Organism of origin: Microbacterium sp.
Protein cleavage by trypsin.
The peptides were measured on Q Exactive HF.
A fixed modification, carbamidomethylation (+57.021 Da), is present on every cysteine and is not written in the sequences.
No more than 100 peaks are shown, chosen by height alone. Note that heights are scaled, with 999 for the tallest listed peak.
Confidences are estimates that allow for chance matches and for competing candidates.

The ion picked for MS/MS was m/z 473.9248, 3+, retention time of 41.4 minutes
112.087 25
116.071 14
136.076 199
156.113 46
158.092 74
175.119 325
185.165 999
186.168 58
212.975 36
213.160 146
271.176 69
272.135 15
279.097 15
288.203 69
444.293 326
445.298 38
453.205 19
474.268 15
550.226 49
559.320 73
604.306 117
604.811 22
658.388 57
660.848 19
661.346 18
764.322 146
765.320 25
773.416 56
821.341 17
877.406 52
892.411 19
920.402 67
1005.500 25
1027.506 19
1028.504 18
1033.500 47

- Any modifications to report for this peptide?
  No modification to report.

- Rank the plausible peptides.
  VIYDRDVDGVLR (99%)

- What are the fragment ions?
  112.087,Imm-R-NH3
136.076,Imm-Y
158.092,y1-NH3
175.119,y1
185.165,a2
186.168,a2 M+1
213.160,b2
271.176,y2-NH3
272.135,internal DR
279.097,internal YD
288.203,y2
444.293,y4
445.298,y4 M+1
550.226,internal YDRD
559.320,y5
604.306,y10 2+
604.811,y10 2+ M+1
658.388,y6
660.848,y11 2+
661.346,y11 2+ M+1
773.416,y7
1005.500,a9
1033.500,b9

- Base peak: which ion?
  The signal at m/z 185.165 corresponds to a2, namely the first 2 residues (VI), charge 1+, minus CO.

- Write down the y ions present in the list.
  y1, y2, y4, y5, y6, y7, y10 and y11.

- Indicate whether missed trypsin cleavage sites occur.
  Count: 1. Location: after R5.

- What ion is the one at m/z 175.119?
  It is y1 at m/z 175.119: the last residue (R), charge 1+.